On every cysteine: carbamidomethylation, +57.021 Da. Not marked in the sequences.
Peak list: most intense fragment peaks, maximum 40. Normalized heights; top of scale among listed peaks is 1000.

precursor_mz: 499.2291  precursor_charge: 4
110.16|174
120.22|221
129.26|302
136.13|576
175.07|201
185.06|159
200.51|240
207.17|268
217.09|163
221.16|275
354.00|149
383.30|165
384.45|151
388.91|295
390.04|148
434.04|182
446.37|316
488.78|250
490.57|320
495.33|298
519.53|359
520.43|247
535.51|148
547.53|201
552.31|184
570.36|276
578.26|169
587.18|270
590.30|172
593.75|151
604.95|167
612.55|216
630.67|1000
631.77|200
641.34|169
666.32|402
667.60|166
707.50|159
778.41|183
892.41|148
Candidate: MIHDADTATFDADAESKR
Probability correct: 0.90
Other contenders: none close
Error: +1.3 ppm
Explained intensity: 24%
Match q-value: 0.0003
From protein: Uncharacterized protein (BK022_26155, A0A1S1P0F2)
Protein positions: 1-18
Protein's organism: Methylorubrum extorquens
Precursor neutral mass: 1992.887 Da
Fragment ions: 175.07 y1; 590.30 y5; 388.91 y7 2+; 446.37 y8 2+; 570.36 y10 2+; 552.31 b10 2+; 217.09 a2; 519.53 y4 or y9 2+; 110.16 imm H; 120.22 imm F

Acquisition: The origin of the sample is Methylorubrum extorquens PA1. Sample conditions: strain: PA1; material: bacterial cells. The enzyme used for digestion was trypsin. The instrument was Orbitrap Fusion, and the fragmentation method was HCD. Fragments were measured at unit resolution, so match them within 0.5 m/z.